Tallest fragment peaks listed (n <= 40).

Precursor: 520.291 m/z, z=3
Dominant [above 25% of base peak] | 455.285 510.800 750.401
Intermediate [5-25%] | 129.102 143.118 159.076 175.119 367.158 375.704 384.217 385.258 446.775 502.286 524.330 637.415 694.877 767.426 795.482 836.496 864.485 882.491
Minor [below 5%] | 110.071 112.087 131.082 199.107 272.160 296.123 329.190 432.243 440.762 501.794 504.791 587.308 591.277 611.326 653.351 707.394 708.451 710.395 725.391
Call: GISKLVNAGKTDEAR
ID confidence: highly likely, 90%
Could also be: none
Formula: C65H115N21O23
Monoisotopic mass: 1557.8475 Da
Explained intensity: 10%
Backbone bonds with an ion: 4 of 14
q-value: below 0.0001
Protein: MotA/TolQ/ExbB proton channel (Amuc_0287, B2UMS3)
Taxon: Akkermansia muciniphila
Observed mass: 1557.851 Da
Residues whose order the peaks leave open: G1-I2, S3-K4, L5-K10, T11-A14
Peaks accounted for: 112.087 immonium R-NH3; 143.118 a2+; 175.119 y1+; 587.308 y11++; 591.277 y5+; 694.877 y13++

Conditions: Taxonomy: Akkermansia muciniphila ATCC BAA-835. Recorded for this sample: strain: MucT (ATCC BAA-835); material: cells; medium: basal medium; treatment: vehicle control; time: 12 h. The proteins underwent trypsin digestion. The spectra come from Orbitrap Exploris 480, and fragmentation was by HCD.